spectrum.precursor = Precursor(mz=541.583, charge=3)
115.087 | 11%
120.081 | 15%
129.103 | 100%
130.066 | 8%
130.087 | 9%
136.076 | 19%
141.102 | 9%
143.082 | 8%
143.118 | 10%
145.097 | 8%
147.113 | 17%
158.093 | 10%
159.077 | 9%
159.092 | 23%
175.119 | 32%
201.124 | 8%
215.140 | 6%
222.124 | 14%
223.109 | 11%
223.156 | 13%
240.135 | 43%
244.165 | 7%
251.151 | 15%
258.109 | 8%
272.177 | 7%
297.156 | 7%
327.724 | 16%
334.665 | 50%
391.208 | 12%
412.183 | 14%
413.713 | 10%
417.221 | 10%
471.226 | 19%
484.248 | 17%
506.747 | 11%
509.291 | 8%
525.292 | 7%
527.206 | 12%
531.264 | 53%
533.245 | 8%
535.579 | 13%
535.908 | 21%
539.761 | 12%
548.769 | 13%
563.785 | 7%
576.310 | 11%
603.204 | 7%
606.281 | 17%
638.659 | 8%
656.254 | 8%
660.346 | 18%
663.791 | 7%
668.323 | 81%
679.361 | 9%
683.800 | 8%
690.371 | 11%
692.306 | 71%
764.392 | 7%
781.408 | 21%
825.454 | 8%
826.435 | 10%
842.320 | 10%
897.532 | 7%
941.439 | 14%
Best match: [Gln->pyro-Glu]-QKGDDEWIHNNQR (0.99)
Explained intensity: 56%
Peak assignments: 158.093: y1-NH3; 159.092: imm. W; 175.119: y1; 222.124: b2-H2O; 223.109: b2-NH3; 223.156: internal IH-CO; 240.135: b2; 251.151: internal IH; 297.156: b3; 334.665: y5++; 391.208: y6++; 412.183: b4; 417.221: y3; 484.248: y7++; 527.206: b5; 531.264: y4; 535.579: precursor-H2O+++; 535.908: precursor-NH3+++; 539.761: y8-H2O++; 548.769: y8++; 606.281: y9++; 656.254: b6; 663.791: y10++; 668.323: y5; 692.306: y11++; 781.408: y6

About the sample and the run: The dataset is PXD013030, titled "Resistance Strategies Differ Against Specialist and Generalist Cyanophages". Proteolytic enzyme: trypsin. Instrument: Q Exactive (fragmentation by HCD).